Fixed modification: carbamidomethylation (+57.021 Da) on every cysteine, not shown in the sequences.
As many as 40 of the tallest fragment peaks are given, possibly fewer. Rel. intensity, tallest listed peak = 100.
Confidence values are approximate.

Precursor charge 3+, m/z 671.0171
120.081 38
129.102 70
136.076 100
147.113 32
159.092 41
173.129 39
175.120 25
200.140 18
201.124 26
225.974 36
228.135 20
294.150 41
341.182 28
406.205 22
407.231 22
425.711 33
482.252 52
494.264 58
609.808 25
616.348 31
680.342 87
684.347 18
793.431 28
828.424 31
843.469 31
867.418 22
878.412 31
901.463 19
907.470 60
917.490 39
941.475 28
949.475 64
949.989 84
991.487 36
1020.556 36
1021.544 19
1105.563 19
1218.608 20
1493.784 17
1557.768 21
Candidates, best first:
#1 IPDKPNYYLNLWSIM(+15.99)K | 0.99
Modified residues: oxidation on M15
Formula: C95H143N21O25S
Precursor mass error: +0.5 ppm
Share of listed intensity explained: 68%
Backbone bonds with an ion: 11 of 15
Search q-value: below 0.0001
Order not fixed by the main ion series: P2-K4, P5-Y7
Assignments:
120.081 38 ?
129.102 70 y1-H2O
136.076 100 immonium Y
147.113 32 y1
159.092 41 immonium W
173.129 39 internal-SI-CO
175.120 25 ?
200.140 18 internal-LN-CO
201.124 26 internal-SI
225.974 36 ?
228.135 20 internal-LN
294.150 41 y2
341.182 28 internal-PDK
406.205 22 b7-NH3++
407.231 22 y3
425.711 33 ?
482.252 52 ?
494.264 58 y4
609.808 25 b10++
616.348 31 y5-CH4SO
680.342 87 y5
684.347 18 ?
793.431 28 y6
828.424 31 b7
843.469 31 y7-CH4SO
867.418 22 ?
878.412 31 ?
901.463 19 ?
907.470 60 y7
917.490 39 ?
941.475 28 ?
949.475 64 y15++
949.989 84 ?
991.487 36 b8
1020.556 36 y8
1021.544 19 ?
1105.563 19 ?
1218.608 20 b10
1493.784 17 y12-CH4SO
1557.768 21 y12

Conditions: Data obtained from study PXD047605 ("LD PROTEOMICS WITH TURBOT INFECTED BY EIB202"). The sample analysed here came from Scophthalmus maximus. Recorded for this sample: material: liver lipid droplets; time: 48 hours post-injection; treatment: PBS injection (control). The proteins underwent trypsin digestion. Spectra were recorded on Q Exactive HF using HCD fragmentation.